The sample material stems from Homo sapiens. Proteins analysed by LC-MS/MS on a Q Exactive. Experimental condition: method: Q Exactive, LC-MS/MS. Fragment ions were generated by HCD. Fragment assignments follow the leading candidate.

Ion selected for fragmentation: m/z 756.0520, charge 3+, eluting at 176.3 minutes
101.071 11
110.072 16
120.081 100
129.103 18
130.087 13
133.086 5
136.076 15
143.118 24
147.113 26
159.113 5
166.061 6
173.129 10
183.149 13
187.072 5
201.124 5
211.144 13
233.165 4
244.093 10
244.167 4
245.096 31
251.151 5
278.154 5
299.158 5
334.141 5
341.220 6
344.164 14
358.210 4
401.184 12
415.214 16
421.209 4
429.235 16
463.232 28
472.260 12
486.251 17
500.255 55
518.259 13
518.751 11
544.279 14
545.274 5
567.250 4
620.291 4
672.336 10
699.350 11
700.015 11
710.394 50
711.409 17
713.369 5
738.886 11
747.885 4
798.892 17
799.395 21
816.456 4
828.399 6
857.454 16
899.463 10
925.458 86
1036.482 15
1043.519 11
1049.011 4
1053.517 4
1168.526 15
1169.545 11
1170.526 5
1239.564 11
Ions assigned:
y1: 147.113
y2: 278.154
y3: 415.214
y4: 486.251
y6: 713.369
y7: 828.399
y8: 925.458
y8++: 463.232
y9: 1053.517
y10: 1168.526
y11: 1239.564
y11++: 620.291
y14++: 798.892
y19+++: 699.350
y1-H2O: 129.103
y1-NH3: 130.087
y9-NH3: 1036.482
y9-H2O++: 518.259
y9-NH3++: 518.751
a2: 143.118
internal IP-CO: 183.149
internal AD: 187.072
internal IP: 211.144
internal DQ: 244.093
internal PM[Oxidation]: 245.096
internal FAD: 334.141
internal PM[Oxidation]V: 344.164
internal PLF: 358.210
internal PM[Oxidation]VG: 401.184
internal PM[Oxidation]VGV: 500.255
internal PLFAD: 544.279
internal PLFADQ: 672.336
Q immonium: 101.071
H immonium: 110.072
F immonium: 120.081
y14++ M+1: 799.395
Likeliest peptide: GIPM[Oxidation]VGVPLFADQPDNIAHMK [99%]
Mods: oxidation on M4
Theoretical neutral mass: 2265.1286 Da
Share of listed intensity explained: 72%
Species: Homo sapiens
Precursor neutral mass: 2265.134 Da
Stretches of unproven order: G1-I2, P3-V7, P8-F10, N16-I17